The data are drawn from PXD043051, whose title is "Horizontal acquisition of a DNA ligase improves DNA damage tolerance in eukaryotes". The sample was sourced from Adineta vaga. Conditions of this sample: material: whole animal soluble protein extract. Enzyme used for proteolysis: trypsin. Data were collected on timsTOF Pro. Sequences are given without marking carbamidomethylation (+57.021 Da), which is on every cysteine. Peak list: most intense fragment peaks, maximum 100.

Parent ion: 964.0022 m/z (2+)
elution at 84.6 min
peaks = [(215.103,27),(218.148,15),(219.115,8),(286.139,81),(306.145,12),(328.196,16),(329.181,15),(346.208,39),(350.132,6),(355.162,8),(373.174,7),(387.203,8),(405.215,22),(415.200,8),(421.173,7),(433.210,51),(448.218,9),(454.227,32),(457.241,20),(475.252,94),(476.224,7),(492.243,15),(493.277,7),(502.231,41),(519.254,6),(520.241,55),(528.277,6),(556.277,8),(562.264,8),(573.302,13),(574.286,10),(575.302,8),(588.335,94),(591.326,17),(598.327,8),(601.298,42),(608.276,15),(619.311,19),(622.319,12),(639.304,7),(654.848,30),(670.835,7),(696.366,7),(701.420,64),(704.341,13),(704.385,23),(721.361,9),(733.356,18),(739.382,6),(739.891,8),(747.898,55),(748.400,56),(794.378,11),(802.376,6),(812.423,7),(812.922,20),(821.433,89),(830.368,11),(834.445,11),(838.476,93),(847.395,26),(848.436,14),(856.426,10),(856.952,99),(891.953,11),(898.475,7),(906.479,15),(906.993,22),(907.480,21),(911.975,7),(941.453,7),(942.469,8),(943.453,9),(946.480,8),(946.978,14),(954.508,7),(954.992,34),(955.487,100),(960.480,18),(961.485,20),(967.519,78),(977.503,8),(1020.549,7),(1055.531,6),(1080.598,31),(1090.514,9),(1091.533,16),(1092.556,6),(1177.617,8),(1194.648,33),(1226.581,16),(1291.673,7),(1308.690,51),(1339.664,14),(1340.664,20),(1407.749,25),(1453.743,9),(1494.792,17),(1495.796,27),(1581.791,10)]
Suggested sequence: no reliable match